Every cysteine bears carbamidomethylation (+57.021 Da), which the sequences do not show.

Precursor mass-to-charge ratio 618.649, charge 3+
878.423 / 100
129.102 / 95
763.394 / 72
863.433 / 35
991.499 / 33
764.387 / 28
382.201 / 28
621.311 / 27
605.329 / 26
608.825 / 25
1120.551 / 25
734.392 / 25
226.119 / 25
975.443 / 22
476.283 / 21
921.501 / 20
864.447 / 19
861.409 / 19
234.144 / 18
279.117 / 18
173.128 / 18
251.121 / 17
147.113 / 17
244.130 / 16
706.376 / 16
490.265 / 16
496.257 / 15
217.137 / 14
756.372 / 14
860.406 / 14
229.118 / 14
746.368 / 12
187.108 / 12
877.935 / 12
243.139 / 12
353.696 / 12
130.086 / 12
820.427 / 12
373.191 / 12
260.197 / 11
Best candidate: VDKFMIELDGTENKSK 0.99
Modified residues: none; Chemical formula: C80H132N20O28S; Calculated mass: 1852.9241 Da; Explained intensity: 78%; Bonds covered: 14 of 15; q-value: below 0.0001; Precursor neutral mass: 1852.925 Da
Matched peaks:
878.423 / 100 y8
129.102 / 95 y1-18
763.394 / 72 y7
863.433 / 35 b7
991.499 / 33 y9
764.387 / 28 ?
382.201 / 28 y7^2
621.311 / 27 b5
605.329 / 26 y5
608.825 / 25 ?
1120.551 / 25 y10
734.392 / 25 b6
226.119 / 25 ?
975.443 / 22 ?
476.283 / 21 y4
921.501 / 20 ?
864.447 / 19 ?
861.409 / 19 ?
234.144 / 18 y2
279.117 / 18 internal-FM
173.128 / 18 ?
251.121 / 17 internal-FM-28
147.113 / 17 y1
244.130 / 16 internal-DK
706.376 / 16 y6
490.265 / 16 b4
496.257 / 15 y9^2
217.137 / 14 ?
756.372 / 14 y13^2
860.406 / 14 y8-18
229.118 / 14 internal-LD
746.368 / 12 y7-17
187.108 / 12 a2
877.935 / 12 y15^2
243.139 / 12 ?
353.696 / 12 y6^2
130.086 / 12 y1-17
820.427 / 12 y14^2
373.191 / 12 y7-18^2
260.197 / 11 ?

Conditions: Species of origin: Mus musculus. The protein sample was treated with trypsin for digestion. Spectra from Q Exactive HF, fragmentation method HCD.